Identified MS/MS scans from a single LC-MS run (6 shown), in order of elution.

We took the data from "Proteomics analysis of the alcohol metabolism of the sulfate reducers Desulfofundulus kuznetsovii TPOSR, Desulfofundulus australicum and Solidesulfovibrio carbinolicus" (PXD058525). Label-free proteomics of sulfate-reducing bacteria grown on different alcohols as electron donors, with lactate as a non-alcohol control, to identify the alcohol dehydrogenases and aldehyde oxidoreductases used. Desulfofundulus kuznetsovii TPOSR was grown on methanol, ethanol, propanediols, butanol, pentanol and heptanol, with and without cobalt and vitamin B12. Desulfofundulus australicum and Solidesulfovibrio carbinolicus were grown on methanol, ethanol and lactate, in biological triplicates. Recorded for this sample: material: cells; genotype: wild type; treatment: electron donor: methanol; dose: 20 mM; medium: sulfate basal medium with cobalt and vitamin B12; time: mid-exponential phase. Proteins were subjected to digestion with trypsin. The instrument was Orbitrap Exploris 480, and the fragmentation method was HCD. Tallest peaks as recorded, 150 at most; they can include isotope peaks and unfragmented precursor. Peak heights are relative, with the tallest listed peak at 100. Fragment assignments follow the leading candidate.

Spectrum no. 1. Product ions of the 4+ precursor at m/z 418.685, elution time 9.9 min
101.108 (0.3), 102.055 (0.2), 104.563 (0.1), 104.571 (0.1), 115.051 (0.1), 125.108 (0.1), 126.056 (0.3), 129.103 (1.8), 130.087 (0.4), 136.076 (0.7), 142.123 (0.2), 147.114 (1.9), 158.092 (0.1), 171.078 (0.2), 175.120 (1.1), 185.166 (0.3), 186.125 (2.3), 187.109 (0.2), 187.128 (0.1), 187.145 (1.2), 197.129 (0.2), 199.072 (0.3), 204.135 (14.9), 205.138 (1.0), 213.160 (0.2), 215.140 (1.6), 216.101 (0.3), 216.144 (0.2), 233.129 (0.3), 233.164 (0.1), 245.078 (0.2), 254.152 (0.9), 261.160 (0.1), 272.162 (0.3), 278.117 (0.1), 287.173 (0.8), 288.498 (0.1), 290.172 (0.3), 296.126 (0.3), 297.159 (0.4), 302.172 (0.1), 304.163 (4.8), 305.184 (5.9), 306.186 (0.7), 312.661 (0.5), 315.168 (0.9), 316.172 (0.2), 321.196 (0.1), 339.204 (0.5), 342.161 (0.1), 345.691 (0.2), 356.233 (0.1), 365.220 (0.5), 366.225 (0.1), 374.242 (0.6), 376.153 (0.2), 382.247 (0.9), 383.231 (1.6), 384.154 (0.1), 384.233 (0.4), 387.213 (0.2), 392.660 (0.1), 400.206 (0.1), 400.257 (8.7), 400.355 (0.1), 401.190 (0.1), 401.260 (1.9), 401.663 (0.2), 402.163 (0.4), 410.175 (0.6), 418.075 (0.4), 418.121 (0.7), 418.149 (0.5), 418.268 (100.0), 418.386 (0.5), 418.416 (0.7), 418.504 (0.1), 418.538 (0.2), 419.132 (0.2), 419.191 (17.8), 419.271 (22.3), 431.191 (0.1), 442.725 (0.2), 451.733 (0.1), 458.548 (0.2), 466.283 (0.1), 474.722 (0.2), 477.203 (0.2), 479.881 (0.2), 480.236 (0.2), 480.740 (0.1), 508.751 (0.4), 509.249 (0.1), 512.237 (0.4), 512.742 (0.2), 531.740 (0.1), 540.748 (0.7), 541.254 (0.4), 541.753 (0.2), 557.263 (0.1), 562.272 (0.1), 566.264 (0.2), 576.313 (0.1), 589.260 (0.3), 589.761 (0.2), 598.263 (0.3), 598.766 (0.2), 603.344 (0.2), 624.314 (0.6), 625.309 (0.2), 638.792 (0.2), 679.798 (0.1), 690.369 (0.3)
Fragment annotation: 147.114 = y1 | 129.103 = y1-H2O | 136.076 = imm(Y) | 540.748 = y9++ | 512.237 = y8++ | 541.254 = y9++ iso1 | 130.087 = y1-NH3 | 508.751 = y9-CH4SO++ | 296.126 = b3-H2O | 598.263 = y10++ | 199.072 = b2-H2O | 690.369 = y5 | 101.108 = imm(K) | 589.260 = y10-H2O++ | 512.742 = y8++ iso1 | 603.344 = y4 | 474.722 = y7-H2O++ | 541.753 = y9++ iso2 | 566.264 = y10-CH4SO++ | 102.055 = a1 | 345.691 = y5++ | 477.203 = b4 | 598.766 = y10++ iso1 | 589.761 = y10-H2O++ iso1 | 509.249 = y9-CH4SO++ iso1 | 466.283 = y3 | 531.740 = y9-H2O++ | 302.172 = y4++ | 679.798 = y11++
Match: ESPYDGGEM[Oxidation]SHYRK
Chance of being right: 90%
Mods: oxidation on M9
Chemical formula: C70H102N20O26S
Monoisotopic mass: 1670.6995 Da
From protein: NADH:ubiquinone oxidoreductase (C3Y92_00840, A0A4V0YQC9)
Position in protein: 127-140
Measured neutral mass: 1670.711 Da

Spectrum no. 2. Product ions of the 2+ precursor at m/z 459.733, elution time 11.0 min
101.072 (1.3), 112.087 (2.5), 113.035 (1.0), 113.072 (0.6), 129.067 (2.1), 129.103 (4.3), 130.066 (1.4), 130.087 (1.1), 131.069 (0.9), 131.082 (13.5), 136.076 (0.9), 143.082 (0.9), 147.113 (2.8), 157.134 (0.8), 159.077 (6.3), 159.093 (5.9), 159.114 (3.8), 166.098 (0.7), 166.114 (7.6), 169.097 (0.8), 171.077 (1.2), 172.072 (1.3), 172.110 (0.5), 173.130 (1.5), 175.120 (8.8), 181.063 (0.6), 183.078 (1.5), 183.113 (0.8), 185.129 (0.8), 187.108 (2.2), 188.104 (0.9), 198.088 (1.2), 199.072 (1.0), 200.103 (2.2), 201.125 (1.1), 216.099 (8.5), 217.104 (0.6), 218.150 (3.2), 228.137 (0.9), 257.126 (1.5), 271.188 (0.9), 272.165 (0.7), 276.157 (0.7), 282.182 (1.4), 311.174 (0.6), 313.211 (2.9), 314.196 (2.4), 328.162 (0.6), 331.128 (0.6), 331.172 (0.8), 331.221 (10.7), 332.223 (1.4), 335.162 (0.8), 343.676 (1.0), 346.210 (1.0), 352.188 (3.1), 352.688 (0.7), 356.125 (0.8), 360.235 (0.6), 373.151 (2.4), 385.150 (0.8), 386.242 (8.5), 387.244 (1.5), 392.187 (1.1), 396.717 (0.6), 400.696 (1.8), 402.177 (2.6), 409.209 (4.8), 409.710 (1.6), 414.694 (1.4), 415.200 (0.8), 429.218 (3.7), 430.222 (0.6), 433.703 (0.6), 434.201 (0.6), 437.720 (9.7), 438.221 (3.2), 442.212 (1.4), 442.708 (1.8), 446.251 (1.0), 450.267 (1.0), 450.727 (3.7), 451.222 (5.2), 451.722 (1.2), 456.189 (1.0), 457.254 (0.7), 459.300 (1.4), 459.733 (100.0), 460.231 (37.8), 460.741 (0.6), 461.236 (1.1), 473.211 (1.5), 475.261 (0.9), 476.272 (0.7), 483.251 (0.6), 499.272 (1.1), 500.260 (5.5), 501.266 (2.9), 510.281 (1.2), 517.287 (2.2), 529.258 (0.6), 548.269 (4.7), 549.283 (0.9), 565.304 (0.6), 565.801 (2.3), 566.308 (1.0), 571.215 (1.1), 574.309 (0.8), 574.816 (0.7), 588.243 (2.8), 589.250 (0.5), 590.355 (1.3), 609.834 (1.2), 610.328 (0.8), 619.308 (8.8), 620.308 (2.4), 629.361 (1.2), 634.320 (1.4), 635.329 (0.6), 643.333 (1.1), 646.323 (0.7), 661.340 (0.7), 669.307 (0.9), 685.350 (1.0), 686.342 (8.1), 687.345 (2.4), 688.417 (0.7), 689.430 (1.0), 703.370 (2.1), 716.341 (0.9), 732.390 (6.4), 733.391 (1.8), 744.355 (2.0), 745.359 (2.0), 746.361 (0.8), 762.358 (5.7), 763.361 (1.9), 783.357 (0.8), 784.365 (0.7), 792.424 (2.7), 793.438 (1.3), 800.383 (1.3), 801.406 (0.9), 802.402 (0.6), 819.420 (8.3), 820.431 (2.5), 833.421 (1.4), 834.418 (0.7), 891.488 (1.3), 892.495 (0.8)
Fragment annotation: 459.733 = prec++ | 460.231 = prec++ iso1 | 331.221 = y2 | 175.120 = y1 | 216.099 = b2 | 686.342 = y5-NH3 | 159.093 = imm(W) | 500.260 = y4-NH3 | 451.222 = prec-NH3++ | 409.209 = y6++ | 429.218 = y3-NH3 | 450.727 = prec-H2O++ | 352.188 = y5++ | 313.211 = y2-H2O | 588.243 = b5 | 402.177 = b3 | 112.087 = imm(R-NH3) | 687.345 = y5-NH3 iso1 | 373.151 = internal WAD | 314.196 = y2-NH3 | 517.287 = y4 | 703.370 = y5 | 744.355 = b6 | 400.696 = y6-NH3++ | 409.710 = y6++ iso1 | 473.211 = b4 | 332.223 = y2 iso1 | 800.383 = y6-NH3 | 451.722 = prec-NH3++ iso1 | 198.088 = b2-H2O | 499.272 = y4-H2O | 571.215 = b5-NH3 | 685.350 = y5-H2O | 456.189 = b4-NH3 | 446.251 = y3 | 199.072 = b2-NH3 | 343.676 = y5-NH3++ | 188.104 = a2 | 385.150 = b3-NH3 | 352.688 = y5++ iso1 | 217.104 = b2 iso1 | 529.258 = internal WADR | 430.222 = y3-NH3 iso1 | 589.250 = b5 iso1
Match: TNWADRR
Chance of being right: 99%
Mods: none
Chemical formula: C38H59N15O12
Monoisotopic mass: 917.4468 Da
From protein: Beta-ketoacyl-[acyl-carrier-protein] synthase III (fabH, A0A4P6HM95)
Position in protein: 148-154
Measured neutral mass: 917.451 Da
Likely co-fragmented peptide: SAAQGAVYKDPAAK [z=3] - 147.113 = y1 | 159.077 = b2 | 218.150 = y2 | 386.242 = y4 | 501.266 = y5 | 629.361 = y6 | 792.424 = y7

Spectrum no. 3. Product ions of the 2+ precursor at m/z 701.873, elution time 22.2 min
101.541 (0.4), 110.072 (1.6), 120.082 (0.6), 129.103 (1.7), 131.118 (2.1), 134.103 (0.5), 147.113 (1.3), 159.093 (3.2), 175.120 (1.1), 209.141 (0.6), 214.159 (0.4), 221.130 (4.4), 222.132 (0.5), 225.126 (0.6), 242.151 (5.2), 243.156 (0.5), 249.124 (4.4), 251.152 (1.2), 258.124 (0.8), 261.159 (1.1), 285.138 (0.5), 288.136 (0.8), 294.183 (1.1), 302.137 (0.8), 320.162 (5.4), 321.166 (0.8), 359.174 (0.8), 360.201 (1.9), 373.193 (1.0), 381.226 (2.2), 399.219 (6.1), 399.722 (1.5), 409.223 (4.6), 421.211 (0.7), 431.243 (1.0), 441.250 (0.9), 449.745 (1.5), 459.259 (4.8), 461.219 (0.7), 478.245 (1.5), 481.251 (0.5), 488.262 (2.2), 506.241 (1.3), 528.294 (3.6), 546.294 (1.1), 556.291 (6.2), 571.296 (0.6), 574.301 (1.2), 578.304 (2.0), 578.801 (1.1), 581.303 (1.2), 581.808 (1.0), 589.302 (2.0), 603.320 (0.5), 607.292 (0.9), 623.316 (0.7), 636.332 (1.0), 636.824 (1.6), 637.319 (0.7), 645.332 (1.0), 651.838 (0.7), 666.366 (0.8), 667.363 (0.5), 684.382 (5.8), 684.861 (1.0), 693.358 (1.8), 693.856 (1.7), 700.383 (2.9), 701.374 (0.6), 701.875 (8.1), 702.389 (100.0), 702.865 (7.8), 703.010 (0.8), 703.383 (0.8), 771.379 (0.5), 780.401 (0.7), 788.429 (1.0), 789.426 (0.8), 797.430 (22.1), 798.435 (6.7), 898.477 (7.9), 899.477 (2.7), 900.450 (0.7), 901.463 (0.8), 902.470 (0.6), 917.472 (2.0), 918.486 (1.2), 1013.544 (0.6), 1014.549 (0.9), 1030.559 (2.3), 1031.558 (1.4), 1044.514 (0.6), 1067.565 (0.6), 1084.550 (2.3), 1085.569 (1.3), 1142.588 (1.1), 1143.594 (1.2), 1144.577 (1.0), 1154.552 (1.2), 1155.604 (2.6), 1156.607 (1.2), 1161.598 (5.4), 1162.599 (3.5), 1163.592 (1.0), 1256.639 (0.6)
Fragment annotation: 701.875 = prec++ | 1161.598 = y9 | 242.151 = b2 | 1162.599 = y9 iso1 | 1030.559 = y8 | 917.472 = y7 | 693.358 = prec-NH3++ | 693.856 = prec-NH3++ iso1 | 129.103 = y1-H2O | 636.824 = y10-NH3++ | 1031.558 = y8 iso1 | 147.113 = y1 | 1143.594 = y9-H2O | 581.303 = y9++ | 261.159 = y2 | 1142.588 = b9 | 636.332 = y10-H2O++ | 1144.577 = y9-NH3 | 788.429 = y6 | 373.193 = b3 | 581.808 = y9++ iso1 | 645.332 = y10++ | 789.426 = y6 iso1 | 225.126 = b2-NH3 | 1256.639 = b10 | 1013.544 = b8 | 243.156 = b2 iso1 | 214.159 = a2
Match: LQMLEERLENK
Chance of being right: 99%
Mods: none
Chemical formula: C59H103N17O20S
Monoisotopic mass: 1401.7286 Da
From protein: Mobilization protein (C3Y92_20595, A0A4P6HVX8)
Position in protein: 9-19
Measured neutral mass: 1401.731 Da

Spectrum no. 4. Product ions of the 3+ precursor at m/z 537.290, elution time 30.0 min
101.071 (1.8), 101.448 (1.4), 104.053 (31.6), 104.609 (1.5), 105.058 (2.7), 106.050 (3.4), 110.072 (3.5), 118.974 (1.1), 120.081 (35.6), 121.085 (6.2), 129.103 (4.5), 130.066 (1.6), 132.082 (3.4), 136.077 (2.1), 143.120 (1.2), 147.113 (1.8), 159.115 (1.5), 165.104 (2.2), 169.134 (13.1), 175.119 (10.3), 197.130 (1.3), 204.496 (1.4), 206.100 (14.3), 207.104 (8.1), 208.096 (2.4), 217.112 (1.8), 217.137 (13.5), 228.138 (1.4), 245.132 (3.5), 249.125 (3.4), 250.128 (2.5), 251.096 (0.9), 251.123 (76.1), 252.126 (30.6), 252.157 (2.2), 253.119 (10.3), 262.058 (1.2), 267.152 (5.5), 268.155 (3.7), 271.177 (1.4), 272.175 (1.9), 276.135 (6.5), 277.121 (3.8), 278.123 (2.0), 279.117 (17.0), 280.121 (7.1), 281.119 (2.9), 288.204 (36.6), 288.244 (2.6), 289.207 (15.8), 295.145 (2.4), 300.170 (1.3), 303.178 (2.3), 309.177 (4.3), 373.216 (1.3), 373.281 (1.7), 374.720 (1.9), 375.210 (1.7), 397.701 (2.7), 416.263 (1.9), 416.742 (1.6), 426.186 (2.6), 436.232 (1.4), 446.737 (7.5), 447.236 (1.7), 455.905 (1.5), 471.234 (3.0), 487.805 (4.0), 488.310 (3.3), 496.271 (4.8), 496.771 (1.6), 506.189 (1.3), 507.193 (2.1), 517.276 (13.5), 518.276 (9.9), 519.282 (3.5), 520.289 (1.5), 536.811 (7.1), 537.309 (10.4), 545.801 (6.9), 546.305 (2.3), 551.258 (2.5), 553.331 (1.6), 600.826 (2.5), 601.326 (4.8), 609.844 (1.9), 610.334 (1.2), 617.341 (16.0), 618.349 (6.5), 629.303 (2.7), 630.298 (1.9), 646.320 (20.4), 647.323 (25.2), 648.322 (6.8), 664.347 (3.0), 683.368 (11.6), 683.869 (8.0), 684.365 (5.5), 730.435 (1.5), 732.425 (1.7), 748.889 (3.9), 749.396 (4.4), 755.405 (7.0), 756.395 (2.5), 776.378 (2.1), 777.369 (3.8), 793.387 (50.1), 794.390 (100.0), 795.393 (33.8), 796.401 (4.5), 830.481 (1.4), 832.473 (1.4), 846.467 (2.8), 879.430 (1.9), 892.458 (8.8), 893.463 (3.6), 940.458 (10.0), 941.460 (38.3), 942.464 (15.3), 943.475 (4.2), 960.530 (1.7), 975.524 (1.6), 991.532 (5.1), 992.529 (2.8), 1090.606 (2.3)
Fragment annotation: 120.081 = imm(F) | 104.053 = imm(M) | 217.137 = a2 | 683.368 = y12++ | 175.119 = y1 | 892.458 = y8 | 683.869 = y12++ iso1 | 446.737 = y8++ | 755.405 = y7 | 545.801 = y10++ | 121.085 = imm(F) iso1 | 684.365 = y12++ iso2 | 991.532 = y9 | 496.271 = y9++ | 601.326 = b5-H2O | 749.396 = y13++ iso1 | 748.889 = y13++ | 893.463 = y8 iso1 | 245.132 = b2 | 110.072 = imm(H) | 992.529 = y9 iso1 | 105.058 = imm(M) iso1 | 303.178 = y3 | 546.305 = y10++ iso1 | 1090.606 = y10 | 416.263 = y4 | 609.844 = y11++ | 101.071 = imm(Q) | 447.236 = y8++ iso1 | 496.771 = y9++ iso1 | 553.331 = y5
Match: LMFQVVHAMHLAGR
Chance of being right: 99%
Mods: none
Chemical formula: C72H116N22O16S2
Monoisotopic mass: 1608.8381 Da
From protein: 4Fe-4S dicluster domain-containing protein (C3Y92_00575, A0A4V0YQC4)
Position in protein: 249-262
Measured neutral mass: 1608.848 Da
Likely co-fragmented peptide: MFFENDIR [z=2] - 279.117 = b2 | 288.204 = y2 | 426.186 = b3 | 517.276 = y4 | 646.320 = y5 | 793.387 = y6 | 940.458 = y7

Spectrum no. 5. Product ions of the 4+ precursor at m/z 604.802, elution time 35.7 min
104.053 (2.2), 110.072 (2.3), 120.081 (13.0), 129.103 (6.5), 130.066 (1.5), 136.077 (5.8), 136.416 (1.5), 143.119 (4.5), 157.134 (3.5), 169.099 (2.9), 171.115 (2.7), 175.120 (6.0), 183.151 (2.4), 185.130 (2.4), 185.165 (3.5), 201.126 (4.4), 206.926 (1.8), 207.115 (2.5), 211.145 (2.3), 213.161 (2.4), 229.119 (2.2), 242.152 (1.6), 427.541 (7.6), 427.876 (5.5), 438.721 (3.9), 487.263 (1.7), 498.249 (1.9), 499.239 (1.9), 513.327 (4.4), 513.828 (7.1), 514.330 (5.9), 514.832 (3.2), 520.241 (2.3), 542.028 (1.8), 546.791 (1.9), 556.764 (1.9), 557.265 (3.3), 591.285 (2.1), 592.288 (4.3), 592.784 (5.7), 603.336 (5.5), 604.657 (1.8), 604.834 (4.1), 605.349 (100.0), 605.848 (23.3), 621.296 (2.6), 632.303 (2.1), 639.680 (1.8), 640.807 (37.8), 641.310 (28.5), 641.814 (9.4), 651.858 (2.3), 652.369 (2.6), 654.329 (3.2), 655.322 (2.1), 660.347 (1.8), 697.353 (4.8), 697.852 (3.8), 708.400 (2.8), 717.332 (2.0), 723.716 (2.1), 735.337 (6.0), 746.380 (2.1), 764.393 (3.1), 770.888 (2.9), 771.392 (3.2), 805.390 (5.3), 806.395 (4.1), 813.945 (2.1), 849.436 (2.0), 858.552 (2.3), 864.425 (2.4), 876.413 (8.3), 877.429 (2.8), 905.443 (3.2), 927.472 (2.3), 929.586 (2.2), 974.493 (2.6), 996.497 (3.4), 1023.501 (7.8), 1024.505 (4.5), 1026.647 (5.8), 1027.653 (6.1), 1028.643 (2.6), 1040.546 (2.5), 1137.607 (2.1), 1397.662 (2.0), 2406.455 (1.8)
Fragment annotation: 640.807 = y11++ | 641.310 = y11++ iso1 | 120.081 = imm(F) | 641.814 = y11++ iso2 | 876.413 = b8 | 1023.501 = b9 | 427.541 = y11+++ | 175.120 = y1 | 136.077 = imm(Y) | 427.876 = y11+++ iso1 | 805.390 = b7 | 697.353 = y12++ | 1024.505 = b9 iso1 | 592.288 = y10++ | 806.395 = b7 iso1 | 438.721 = b8++ | 697.852 = y12++ iso1 | 996.497 = y18-H2O++ | 771.392 = y13++ iso1 | 169.099 = internal PA | 770.888 = y13++ | 974.493 = b18-H2O++ | 183.151 = internal LP-CO | 211.145 = internal LP | 591.285 = b5 | 632.303 = y11-NH3++ | 556.764 = y9++
Match: SRYPSVDAFLPAGGFDREFER
Chance of being right: 90%
Mods: none
Chemical formula: C109H158N30O33
Monoisotopic mass: 2415.1608 Da
From protein: Uncharacterized protein (C3Y92_13425, A0A4P6HS49)
Position in protein: 415-435
Measured neutral mass: 2415.179 Da

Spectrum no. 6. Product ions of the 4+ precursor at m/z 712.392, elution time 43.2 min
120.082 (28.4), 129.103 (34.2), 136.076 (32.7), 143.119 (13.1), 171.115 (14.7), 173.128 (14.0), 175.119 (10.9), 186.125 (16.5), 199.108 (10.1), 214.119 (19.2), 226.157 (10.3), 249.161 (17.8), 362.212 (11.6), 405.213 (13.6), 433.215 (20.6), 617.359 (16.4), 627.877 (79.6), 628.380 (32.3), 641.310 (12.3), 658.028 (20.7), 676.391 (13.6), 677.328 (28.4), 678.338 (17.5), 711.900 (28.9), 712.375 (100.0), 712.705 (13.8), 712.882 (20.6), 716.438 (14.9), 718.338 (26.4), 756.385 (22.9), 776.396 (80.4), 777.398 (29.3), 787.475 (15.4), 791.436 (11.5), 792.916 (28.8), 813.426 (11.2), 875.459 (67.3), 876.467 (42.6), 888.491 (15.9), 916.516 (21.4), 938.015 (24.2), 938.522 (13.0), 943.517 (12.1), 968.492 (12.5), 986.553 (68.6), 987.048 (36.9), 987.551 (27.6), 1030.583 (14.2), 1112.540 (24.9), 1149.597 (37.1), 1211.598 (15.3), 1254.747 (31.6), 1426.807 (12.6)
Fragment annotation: 776.396 = b6 | 627.877 = y11++ | 986.553 = y18++ | 875.459 = b7 | 876.467 = b7 iso1 | 987.048 = y18++ iso1 | 136.076 = imm(Y) | 628.380 = y11++ iso1 | 1254.747 = y11 | 777.398 = b6 iso1 | 677.328 = b5 | 987.551 = y18++ iso2 | 938.015 = y17++ | 916.516 = y8 | 658.028 = y18+++ | 617.359 = y5 | 787.475 = y7 | 716.438 = y6 | 171.115 = internal LG | 405.213 = internal AYLG | 676.391 = y12-H2O++ | 143.119 = internal LG-CO | 938.522 = y17++ iso1 | 1426.807 = y13 | 175.119 = y1 | 226.157 = internal PK | 199.108 = internal PT
Match: ERYDLVVPTAYLGDPKIEAVLETVR
Chance of being right: 90%
Mods: none
Chemical formula: C129H208N32O40
Monoisotopic mass: 2845.5226 Da
From protein: Molybdopterin molybdenumtransferase (C3Y92_15530, A0A4V0YR49)
Position in protein: 590-614
Measured neutral mass: 2845.539 Da